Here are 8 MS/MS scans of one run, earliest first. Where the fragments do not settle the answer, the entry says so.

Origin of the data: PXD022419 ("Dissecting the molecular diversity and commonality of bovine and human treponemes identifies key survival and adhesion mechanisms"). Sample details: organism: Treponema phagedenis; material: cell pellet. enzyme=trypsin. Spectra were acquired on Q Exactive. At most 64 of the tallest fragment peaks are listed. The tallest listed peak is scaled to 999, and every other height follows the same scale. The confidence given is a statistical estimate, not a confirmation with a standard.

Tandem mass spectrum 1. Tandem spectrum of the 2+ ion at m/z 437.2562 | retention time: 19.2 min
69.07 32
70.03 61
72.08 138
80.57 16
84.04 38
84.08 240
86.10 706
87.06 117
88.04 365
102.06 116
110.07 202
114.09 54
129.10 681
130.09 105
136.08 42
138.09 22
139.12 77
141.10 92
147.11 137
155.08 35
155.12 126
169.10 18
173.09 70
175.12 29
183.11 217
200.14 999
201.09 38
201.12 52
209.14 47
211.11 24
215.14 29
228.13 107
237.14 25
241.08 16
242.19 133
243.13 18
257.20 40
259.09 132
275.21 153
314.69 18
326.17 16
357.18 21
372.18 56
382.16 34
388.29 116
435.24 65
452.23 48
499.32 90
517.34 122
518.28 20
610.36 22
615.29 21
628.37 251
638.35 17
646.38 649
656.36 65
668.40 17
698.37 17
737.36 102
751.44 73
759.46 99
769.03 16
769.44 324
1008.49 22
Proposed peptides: {"NIEEIKK": "45%", "NIEELKK": "45%"}
The I/L forms fit the peaks equally well.
Precursor neutral mass: 872.498 Da
Fragment matches for the leading candidate: immonium E-H2O 84.04 | immonium K-NH3 84.08 | immonium L/I 86.10 | a1 87.06 | immonium E 102.06 | y1-H2O 129.10 | y1-NH3 130.09 | y1 147.11 | a2 200.14 | b2-NH3 211.11 | IE-CO internal 215.14 | b2 228.13 | EE-H2O internal 241.08 | IK internal 242.19 | IE internal 243.13 | y2-H2O 257.20 | EE internal 259.09 | y2 275.21 | y5-H2O²⁺ 314.69 | b3 357.18 | IEE internal 372.18 | y3 388.29 | y4-H2O 499.32 | y4 517.34 | y5-H2O 628.37 | y5 646.38 | y6 759.46

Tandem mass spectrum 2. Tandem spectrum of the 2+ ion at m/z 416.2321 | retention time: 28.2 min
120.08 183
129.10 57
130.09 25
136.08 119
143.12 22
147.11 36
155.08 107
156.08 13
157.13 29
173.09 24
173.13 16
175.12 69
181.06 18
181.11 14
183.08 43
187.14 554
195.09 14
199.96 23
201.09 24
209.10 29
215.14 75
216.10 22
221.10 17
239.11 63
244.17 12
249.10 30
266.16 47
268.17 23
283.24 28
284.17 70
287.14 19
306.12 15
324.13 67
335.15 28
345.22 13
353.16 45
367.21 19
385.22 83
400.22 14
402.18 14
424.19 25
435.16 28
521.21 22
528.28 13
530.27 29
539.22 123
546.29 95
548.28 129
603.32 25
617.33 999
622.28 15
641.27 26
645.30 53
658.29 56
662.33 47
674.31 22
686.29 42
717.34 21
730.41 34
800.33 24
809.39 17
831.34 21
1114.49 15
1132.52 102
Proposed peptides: {"TIAEIER": "75%"}
Precursor neutral mass: 830.450 Da
Fragment matches: y1 175.12 | a2 187.14 | b2 215.14 | b3-H2O 268.17 | y2-NH3 287.14 | y3-NH3 400.22 | y4-H2O 528.28 | y4 546.29 | y5 617.33 | y6 730.41
Probable co-eluting peptide: EAISQHADFNYTHK (4+), giving y1 147.11 | b2 201.09 | y2 284.17 | y3 385.22 | y4 548.28 | y5 662.33 | y6 809.39 | y9 1132.52

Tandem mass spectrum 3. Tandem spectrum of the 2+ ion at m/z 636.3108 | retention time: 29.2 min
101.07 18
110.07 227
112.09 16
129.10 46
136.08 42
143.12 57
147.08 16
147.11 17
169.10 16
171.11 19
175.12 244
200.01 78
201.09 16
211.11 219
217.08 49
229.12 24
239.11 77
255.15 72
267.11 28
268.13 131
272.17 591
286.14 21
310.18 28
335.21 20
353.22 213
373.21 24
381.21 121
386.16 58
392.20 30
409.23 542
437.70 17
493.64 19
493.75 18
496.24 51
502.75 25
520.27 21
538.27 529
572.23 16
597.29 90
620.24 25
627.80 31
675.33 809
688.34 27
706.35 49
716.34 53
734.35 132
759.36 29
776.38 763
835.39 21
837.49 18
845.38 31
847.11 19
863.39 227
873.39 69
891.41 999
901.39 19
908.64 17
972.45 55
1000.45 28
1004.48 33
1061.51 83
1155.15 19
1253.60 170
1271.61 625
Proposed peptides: no confident match
Precursor neutral mass: 1270.607 Da

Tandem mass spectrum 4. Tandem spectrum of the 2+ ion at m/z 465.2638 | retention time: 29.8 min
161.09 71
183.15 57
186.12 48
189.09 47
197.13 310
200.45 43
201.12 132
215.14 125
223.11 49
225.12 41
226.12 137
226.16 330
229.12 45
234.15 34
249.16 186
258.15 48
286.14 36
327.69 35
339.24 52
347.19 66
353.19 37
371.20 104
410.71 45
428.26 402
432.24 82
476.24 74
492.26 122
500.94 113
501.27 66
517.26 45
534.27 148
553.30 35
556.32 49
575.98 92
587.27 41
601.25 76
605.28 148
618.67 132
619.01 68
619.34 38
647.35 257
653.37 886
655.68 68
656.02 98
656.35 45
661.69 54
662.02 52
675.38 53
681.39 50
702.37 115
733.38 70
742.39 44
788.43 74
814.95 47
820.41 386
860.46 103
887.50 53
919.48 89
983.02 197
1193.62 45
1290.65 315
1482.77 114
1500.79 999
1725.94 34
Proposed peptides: {"LYPQPGVR": "80%"}
Precursor neutral mass: 928.513 Da
Fragment matches: a2 249.16 | y4 428.26 | y5 556.32 | y6 653.37 | b6 656.35
Probable co-eluting peptide: ELVEGAPKPLKENVSKEEAEK (5+), giving y3 347.19 | y4 476.24 | y5 605.28 | y6 733.38 | y7 820.41 | y8 919.48 | y11 1290.65 | y13 1500.79 | y15 1725.94

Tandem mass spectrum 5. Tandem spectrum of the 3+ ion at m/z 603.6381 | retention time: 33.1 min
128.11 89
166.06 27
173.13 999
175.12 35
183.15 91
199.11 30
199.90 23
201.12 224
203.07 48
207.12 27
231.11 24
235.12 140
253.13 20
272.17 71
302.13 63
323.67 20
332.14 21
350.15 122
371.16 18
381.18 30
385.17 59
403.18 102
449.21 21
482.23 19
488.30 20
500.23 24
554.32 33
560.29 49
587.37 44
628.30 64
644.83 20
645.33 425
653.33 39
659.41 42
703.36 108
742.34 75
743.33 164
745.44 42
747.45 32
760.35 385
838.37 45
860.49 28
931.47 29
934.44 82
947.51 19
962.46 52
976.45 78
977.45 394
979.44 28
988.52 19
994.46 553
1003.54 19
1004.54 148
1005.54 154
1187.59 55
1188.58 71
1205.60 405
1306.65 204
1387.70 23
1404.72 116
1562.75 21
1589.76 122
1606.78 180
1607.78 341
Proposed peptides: no confident match
Precursor neutral mass: 1807.892 Da

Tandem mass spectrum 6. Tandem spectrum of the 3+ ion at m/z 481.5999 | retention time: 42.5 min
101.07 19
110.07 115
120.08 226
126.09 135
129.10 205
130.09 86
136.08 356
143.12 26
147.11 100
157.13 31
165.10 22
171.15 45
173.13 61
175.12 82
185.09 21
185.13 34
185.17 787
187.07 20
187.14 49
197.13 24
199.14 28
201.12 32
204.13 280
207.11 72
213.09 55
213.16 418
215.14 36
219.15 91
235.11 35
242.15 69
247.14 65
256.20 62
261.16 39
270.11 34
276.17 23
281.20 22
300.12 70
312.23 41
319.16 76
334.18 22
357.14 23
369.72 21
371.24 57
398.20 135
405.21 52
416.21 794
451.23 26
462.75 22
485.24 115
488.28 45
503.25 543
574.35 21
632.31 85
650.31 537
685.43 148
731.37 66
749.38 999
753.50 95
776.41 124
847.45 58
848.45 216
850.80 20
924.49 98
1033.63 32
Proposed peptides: unknown
Precursor neutral mass: 1441.778 Da
Part of the spectrum fits: IVVFSPDGK (2+), giving y1 147.11 | y2 204.13 | b2 213.16 | b3 312.23 | y3 319.16 | y4 416.21 | y5 503.25 | y6 650.31 | y7 749.38 | y8 848.45

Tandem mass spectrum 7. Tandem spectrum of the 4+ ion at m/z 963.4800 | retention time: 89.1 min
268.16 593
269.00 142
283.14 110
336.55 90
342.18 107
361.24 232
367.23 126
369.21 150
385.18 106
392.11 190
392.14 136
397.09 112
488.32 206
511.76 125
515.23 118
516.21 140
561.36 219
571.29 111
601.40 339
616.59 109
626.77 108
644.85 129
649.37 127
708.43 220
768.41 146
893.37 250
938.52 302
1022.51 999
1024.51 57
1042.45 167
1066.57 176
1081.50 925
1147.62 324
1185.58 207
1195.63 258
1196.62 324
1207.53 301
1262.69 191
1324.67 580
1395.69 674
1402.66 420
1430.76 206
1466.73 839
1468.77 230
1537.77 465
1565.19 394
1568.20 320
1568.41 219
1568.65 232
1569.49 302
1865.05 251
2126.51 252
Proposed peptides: none found
Precursor neutral mass: 3849.891 Da

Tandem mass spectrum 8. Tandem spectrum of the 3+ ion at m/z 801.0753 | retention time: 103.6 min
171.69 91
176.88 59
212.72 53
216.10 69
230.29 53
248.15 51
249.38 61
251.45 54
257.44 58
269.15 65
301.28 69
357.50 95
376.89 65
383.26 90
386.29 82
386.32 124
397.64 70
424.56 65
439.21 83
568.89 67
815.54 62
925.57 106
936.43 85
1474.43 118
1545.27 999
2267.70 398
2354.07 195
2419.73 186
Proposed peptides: none found
Precursor neutral mass: 2400.204 Da